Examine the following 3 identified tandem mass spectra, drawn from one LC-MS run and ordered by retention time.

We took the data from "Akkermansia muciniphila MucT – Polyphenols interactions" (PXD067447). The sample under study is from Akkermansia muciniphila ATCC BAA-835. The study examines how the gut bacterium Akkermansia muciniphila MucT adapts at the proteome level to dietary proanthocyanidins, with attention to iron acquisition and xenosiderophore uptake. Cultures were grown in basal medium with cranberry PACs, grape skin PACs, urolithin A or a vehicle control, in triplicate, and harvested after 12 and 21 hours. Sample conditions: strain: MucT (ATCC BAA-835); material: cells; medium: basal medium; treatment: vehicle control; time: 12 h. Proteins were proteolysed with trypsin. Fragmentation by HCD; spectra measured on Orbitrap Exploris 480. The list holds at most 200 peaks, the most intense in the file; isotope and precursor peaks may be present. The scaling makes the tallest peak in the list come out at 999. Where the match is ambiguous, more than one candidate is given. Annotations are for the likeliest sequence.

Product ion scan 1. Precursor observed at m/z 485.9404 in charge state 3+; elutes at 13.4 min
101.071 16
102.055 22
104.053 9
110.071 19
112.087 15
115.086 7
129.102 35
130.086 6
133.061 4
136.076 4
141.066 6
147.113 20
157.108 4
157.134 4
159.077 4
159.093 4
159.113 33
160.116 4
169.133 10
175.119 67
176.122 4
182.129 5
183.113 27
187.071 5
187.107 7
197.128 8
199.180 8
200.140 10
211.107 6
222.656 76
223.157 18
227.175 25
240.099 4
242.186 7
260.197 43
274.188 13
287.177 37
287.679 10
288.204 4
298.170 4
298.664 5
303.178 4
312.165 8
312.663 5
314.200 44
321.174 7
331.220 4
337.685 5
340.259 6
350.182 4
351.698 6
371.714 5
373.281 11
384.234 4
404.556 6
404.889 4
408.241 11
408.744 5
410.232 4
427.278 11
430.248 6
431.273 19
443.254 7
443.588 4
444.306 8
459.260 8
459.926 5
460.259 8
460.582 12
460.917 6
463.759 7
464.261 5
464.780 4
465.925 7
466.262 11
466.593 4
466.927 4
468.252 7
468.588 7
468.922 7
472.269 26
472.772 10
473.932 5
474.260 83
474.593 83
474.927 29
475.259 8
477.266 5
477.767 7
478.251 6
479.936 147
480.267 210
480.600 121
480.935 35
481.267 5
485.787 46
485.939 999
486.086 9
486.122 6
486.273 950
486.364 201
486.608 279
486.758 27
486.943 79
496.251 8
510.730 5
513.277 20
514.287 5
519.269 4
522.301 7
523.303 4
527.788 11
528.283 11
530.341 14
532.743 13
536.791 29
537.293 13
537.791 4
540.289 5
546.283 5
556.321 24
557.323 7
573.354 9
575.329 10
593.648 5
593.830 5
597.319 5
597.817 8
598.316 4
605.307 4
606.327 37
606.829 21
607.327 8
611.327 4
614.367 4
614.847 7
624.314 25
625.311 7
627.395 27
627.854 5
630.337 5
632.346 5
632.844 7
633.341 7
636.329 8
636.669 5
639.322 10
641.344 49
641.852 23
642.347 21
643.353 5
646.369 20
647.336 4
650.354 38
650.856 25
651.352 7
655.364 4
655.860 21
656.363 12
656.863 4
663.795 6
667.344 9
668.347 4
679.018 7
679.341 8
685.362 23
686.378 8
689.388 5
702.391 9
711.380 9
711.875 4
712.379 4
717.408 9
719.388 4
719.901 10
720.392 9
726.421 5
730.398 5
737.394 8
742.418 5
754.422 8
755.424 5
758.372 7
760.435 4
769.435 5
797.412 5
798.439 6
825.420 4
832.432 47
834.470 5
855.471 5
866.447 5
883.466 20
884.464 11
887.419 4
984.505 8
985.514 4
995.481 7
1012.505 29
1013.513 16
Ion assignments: 175.119: y1 +R | 331.220: y2 +R | 444.306: y3 +I | 222.656: y3^2 | 573.354: y4 +E | 287.177: y4^2 | 702.391: y5 +E | 351.698: y5^2 | 408.241: y6^2 +L | 472.269: y7^2 +Q | 536.791: y8^2 +E | 614.847: y9^2 +R | 410.232: y9^3 | 443.254: y10^3 +V | 384.234: b3 +QVR | 513.277: b4 +E | 641.344: b5 +Q | 321.174: b5^2 | 754.422: b6 +L | 883.466: b7 +E | 1012.505: b8 +E | 157.108: y1-H2O | 427.278: y3-NH3 | 556.321: y4-NH3 | 685.362: y5-NH3 | 798.439: y6-NH3 | 463.759: y7-NH3^2 | 527.788: y8-H2O^2 | 528.283: y8-NH3^2 | 606.327: y9-NH3^2 | 655.364: y10-H2O^2 | 655.860: y10-NH3^2 | 211.107: b2-NH3 | 496.251: b4-NH3 | 624.314: b5-NH3 | 312.165: b5-H2O^2 | 312.663: b5-NH3^2 | 737.394: b6-NH3 | 866.447: b7-NH3 | 995.481: b8-NH3 | 632.346: b10-H2O^2 | 632.844: b10-NH3^2 | 101.071: a1 | 200.140: a2 | 726.421: a6 | 855.471: a7 | 479.936: precursor-H2O^3 | 480.267: precursor-NH3^3 | 485.939: precursor^3 | 102.055: E immonium | 112.087: R-NH3 immonium | 176.122: y1 isotope | 223.157: y3^2 isotope | 287.679: y4^2 isotope | 408.744: y6^2 isotope | 443.588: y10^3 isotope | 464.261: y7-NH3^2 isotope | 472.772: y7^2 isotope | 480.600: precursor-NH3^3 isotope | 480.935: precursor-NH3^3 2nd isotope | 481.267: precursor-NH3^3 3rd isotope | 486.273: precursor^3 isotope | 486.608: precursor^3 2nd isotope | 486.943: precursor^3 3rd isotope | 537.293: y8^2 isotope | 537.791: y8^2 2nd isotope | 557.323: y4-NH3 isotope | 606.829: y9-NH3^2 isotope | 607.327: y9-NH3^2 2nd isotope | 633.341: b10-NH3^2 isotope | 642.347: b5 isotope | 643.353: b5 2nd isotope | 656.363: y10-NH3^2 isotope | 656.863: y10-NH3^2 2nd isotope | 755.424: b6 isotope | 884.464: b7 isotope | 1013.513: b8 isotope
Match: QVREQLEEIRR
Match probability: 99%
Modified residues: none
Formula: C60H106N22O20
Calculated mass: 1454.7954 Da
Error: +2.7 ppm
Taxon: Akkermansia muciniphila
Residues whose order the peaks leave open: none

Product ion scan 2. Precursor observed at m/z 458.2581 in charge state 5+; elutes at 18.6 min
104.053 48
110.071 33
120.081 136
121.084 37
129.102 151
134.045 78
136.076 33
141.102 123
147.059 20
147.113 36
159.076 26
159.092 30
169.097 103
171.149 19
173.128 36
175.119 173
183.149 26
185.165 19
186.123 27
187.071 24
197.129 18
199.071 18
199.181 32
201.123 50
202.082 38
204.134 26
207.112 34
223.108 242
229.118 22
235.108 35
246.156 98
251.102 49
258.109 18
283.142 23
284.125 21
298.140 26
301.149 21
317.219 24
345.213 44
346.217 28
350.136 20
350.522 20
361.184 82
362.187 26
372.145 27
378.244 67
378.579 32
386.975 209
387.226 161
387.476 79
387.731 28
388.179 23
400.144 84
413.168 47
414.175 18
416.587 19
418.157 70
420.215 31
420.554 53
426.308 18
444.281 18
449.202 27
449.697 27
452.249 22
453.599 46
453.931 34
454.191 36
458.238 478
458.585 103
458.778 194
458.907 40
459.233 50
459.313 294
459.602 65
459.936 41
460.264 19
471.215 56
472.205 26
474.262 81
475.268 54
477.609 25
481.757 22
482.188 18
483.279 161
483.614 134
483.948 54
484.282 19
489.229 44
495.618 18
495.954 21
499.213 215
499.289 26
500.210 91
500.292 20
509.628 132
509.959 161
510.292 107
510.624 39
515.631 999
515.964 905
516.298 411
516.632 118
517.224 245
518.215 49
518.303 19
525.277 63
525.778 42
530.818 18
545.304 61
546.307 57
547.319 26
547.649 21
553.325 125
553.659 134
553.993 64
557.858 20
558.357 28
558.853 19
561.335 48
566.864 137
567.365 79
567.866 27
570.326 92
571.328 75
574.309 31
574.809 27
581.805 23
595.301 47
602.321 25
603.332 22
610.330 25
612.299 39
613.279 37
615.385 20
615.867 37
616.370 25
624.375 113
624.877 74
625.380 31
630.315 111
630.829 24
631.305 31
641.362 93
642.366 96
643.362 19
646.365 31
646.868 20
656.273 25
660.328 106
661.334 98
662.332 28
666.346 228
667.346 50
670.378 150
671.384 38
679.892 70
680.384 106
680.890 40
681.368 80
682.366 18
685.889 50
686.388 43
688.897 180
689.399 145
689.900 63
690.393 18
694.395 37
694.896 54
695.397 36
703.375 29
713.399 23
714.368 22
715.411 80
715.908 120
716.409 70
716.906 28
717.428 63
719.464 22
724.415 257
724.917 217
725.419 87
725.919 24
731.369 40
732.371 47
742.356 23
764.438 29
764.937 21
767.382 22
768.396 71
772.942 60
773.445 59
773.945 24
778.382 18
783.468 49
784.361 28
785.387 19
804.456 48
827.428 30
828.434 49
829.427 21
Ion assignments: 175.119: y1 +R | 566.864: y9^2 | 378.244: y9^3 | 624.375: y10^2 +D | 416.587: y10^3 | 688.897: y11^2 +E | 724.415: y12^2 +A | 483.279: y12^3 | 772.942: y13^2 +P | 515.631: y13^3 | 553.325: y14^3 +L | 418.157: b4 | 517.224: b5 +V | 630.315: b6 +I | 615.867: y10-NH3^2 | 679.892: y11-H2O^2 | 680.384: y11-NH3^2 | 715.411: y12-H2O^2 | 715.908: y12-NH3^2 | 199.071: b2-H2O | 400.144: b4-H2O | 499.213: b5-H2O | 612.299: b6-H2O | 613.279: b6-NH3 | 489.229: a5 | 141.102: int. PA-CO | 169.097: int. PA | 186.123: int. GK | 202.082: int. SN | 283.142: int. SNV-H2O | 298.140: int. PAE | 301.149: int. SNV | 413.168: int. PAED | 110.071: H immonium | 378.579: y9^3 isotope | 414.175: int. PAED isotope | 483.614: y12^3 isotope | 483.948: y12^3 2nd isotope | 484.282: y12^3 3rd isotope | 515.964: y13^3 isotope | 516.298: y13^3 2nd isotope | 516.632: y13^3 3rd isotope | 553.659: y14^3 isotope | 553.993: y14^3 2nd isotope | 567.365: y9^2 isotope | 567.866: y9^2 2nd isotope | 616.370: y10-NH3^2 isotope | 624.877: y10^2 isotope | 625.380: y10^2 2nd isotope | 680.890: y11-NH3^2 isotope | 689.399: y11^2 isotope | 689.900: y11^2 2nd isotope | 716.409: y12-NH3^2 isotope | 716.906: y12-NH3^2 2nd isotope | 724.917: y12^2 isotope | 725.419: y12^2 2nd isotope | 725.919: y12^2 3rd isotope | 773.445: y13^2 isotope | 773.945: y13^2 2nd isotope
Match: ESSNVILPAEDGKLRPHLRR
Match probability: 90%
Modified residues: none
Formula: C98H167N33O30
Calculated mass: 2286.2557 Da
Error: -0.7 ppm
Taxon: Akkermansia muciniphila
Residues whose order the peaks leave open: E1-N4, G12-R19

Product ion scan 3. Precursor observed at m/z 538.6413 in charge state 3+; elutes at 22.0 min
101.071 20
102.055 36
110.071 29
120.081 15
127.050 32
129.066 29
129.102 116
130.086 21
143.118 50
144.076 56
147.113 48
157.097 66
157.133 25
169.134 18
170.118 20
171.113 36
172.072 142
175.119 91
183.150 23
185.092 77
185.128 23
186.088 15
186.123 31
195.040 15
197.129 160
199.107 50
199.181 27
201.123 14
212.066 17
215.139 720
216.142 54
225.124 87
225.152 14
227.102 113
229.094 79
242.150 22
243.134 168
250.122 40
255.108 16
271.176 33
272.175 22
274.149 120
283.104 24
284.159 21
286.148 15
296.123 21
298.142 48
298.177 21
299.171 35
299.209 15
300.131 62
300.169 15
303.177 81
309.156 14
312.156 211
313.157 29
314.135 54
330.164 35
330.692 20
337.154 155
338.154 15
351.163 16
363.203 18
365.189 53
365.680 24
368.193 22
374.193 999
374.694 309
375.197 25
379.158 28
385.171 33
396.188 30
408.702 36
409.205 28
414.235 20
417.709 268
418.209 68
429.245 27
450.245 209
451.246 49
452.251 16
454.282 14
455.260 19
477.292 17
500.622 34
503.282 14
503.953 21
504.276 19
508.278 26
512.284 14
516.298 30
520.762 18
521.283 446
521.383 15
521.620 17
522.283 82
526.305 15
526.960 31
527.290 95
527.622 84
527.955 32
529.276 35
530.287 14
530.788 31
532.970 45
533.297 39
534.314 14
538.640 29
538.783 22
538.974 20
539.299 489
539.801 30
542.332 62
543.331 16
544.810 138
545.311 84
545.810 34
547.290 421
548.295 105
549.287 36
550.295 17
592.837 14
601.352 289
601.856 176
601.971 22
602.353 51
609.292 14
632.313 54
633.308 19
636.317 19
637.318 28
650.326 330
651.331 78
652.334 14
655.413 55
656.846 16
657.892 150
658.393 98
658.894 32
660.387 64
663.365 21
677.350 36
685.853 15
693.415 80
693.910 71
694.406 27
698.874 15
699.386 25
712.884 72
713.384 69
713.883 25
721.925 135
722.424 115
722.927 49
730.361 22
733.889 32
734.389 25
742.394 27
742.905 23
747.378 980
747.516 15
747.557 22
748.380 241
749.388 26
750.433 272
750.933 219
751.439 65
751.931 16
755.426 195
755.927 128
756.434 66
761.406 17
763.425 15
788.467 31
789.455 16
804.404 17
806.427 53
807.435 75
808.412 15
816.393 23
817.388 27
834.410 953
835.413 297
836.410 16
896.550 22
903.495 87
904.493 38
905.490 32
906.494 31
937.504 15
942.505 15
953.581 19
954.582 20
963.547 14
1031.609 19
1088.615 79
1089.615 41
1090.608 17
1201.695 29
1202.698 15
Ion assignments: 147.113: y1 +K | 250.122: y2 +C | 337.154: y3 +S | 547.290: y5 +PI | 274.149: y5^2 | 330.692: y6^2 +L | 788.467: y7 +K | 903.495: y8 +D | 516.298: y9^2 +K | 1088.615: y10 +G | 544.810: y10^2 | 1201.695: y11 +L | 601.352: y11^2 | 657.892: y12^2 +I | 693.415: y13^2 +A | 721.925: y14^2 +G | 750.433: y15^2 +G | 500.622: y15^3 | 172.072: b2 +NG | 229.094: b3 +G | 300.131: b4 +A | 526.305: b6 +IL | 534.314: b11^2 | 129.102: y1-H2O | 130.086: y1-NH3 | 529.276: y5-H2O | 592.837: y11-NH3^2 | 212.066: b3-NH3 | 283.104: b4-NH3 | 396.188: b5-NH3 | 937.504: b10-NH3 | 144.076: a2 | 532.970: precursor-NH3^3 | 538.640: precursor^3 | 186.088: int. GGA | 242.150: int. GAI | 298.177: int. PIS | 299.171: int. GGAI | 299.209: int. LGK | 414.235: int. LGKD | 429.245: int. GKDK | 338.154: y3 isotope | 538.974: precursor^3 isotope | 545.311: y10^2 isotope | 545.810: y10^2 2nd isotope | 548.295: y5 isotope | 601.856: y11^2 isotope | 602.353: y11^2 2nd isotope | 658.393: y12^2 isotope | 658.894: y12^2 2nd isotope | 722.424: y14^2 isotope | 722.927: y14^2 2nd isotope | 750.933: y15^2 isotope | 751.439: y15^2 2nd isotope | 904.493: y8 isotope | 905.490: y8 2nd isotope | 906.494: y8 3rd isotope | 1089.615: y10 isotope | 1202.698: y11 isotope
Match: NGGAILGKDKLPISCK
Match probability: 99%
Modified residues: none
Formula: C70H124N20O21S
Calculated mass: 1612.8971 Da
Error: +3.1 ppm
Taxon: Akkermansia muciniphila
Residues whose order the peaks leave open: P12-I13
Another precursor seems to contribute: EISPEAFQR (2+, m/z 538.77): 175.119: y1 | 243.134: b2 | 303.177: y2 | 330.164: b3 | 450.245: y3 | 521.283: y4 | 650.326: y5 | 747.378: y6 | 834.410: y7